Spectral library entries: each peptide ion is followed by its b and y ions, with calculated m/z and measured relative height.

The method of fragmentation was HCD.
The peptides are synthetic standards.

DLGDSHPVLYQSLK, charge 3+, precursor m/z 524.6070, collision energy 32
1171.647   4 = y10
947.556   91 = y8
850.503   7 = y7
751.435   13 = y6
672.351   100 = y12++
643.841   8 = y11++
638.351   10 = y5
586.327   31 = y10++
542.811   10 = y9++
475.287   7 = y4
474.282   7 = y8++
347.229   23 = y3
286.140   4 = b3
260.197   10 = y2
229.118   43 = b2
147.113   34 = y1

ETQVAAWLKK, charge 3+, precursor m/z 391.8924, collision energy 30
815.514   12 = y7
716.445   82 = y6
645.408   88 = y5
574.371   100 = y4
458.225   3 = b4
408.261   35 = y7++
388.292   64 = y3
359.156   3 = b3
358.726   76 = y6++
323.208   38 = y5++
287.689   28 = y4++
275.208   57 = y2
231.098   2 = b2
147.113   43 = y1

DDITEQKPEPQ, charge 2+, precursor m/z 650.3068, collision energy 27
1153.537   8 = b10
1069.552   4 = y9
1056.484   32 = b9
956.468   94 = y8
855.421   56 = y7
830.389   2 = b7
726.378   37 = y6
702.294   8 = b6
598.320   29 = y5
577.272   5 = b10++
574.235   9 = b5
535.280   12 = y9++
478.738   11 = y8++
470.225   34 = y4
445.193   27 = b4
373.172   4 = y3
344.145   24 = b3
244.129   100 = y2
231.061   28 = b2
147.076   46 = y1

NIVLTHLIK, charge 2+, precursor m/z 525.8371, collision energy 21
904.561   8 = b8
823.540   100 = y7
791.477   3 = b7
724.472   35 = y6
678.393   2 = b6
611.388   12 = y5
541.334   2 = b5
510.340   4 = y4
468.816   6 = y8++
452.784   1 = b8++
440.287   4 = b4
412.274   12 = y7++
373.281   2 = y3
327.203   19 = b3
260.197   3 = y2
228.134   41 = b2
147.113   6 = y1

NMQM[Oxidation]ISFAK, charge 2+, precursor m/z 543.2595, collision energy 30
971.469   9 = y8
840.428   100 = y7
712.370   69 = y6
565.334   44 = y5
521.185   11 = b4
486.238   21 = y8++
452.250   66 = y4
420.718   15 = y7++
374.149   17 = b3
365.218   24 = y3
246.091   28 = b2
218.150   25 = y2
147.113   27 = y1

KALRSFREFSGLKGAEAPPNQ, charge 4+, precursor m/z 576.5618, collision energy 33
925.008   17 = b17++
889.489   9 = b16++
824.968   5 = b15++
800.908   3 = y15++
789.449   2 = b14++
760.938   15 = b13++
719.724   11 = b20+++
696.891   21 = b12++
681.709   7 = b19+++
664.341   2 = y18+++
649.358   36 = b18+++
640.349   23 = b11++
617.008   78 = b17+++
593.328   8 = b16+++
568.322   11 = b9++
550.314   6 = b15+++
526.635   2 = b14+++
494.788   2 = b8++
455.225   7 = y4
430.267   1 = b7++
358.172   4 = y3
261.119   7 = y2
235.147   2 = b6+++
200.139   1 = b2
147.076   100 = y1

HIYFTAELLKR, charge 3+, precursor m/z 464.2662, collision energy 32
1140.641   4 = y9
977.578   19 = y8
975.493   3 = b8
862.409   26 = b7
830.509   51 = y7
733.367   27 = b6
729.462   64 = y6
662.330   22 = b5
658.425   91 = y5
627.366   6 = y10++
570.824   22 = y9++
561.282   45 = b4
529.382   100 = y4
489.293   16 = y8++
431.708   1 = b7++
416.298   93 = y3
415.758   15 = y7++
414.214   55 = b3
365.235   15 = y6++
331.668   4 = b5++
329.716   10 = y5++
303.214   45 = y2
265.195   27 = y4++
251.150   75 = b2
208.653   7 = y3++
175.119   56 = y1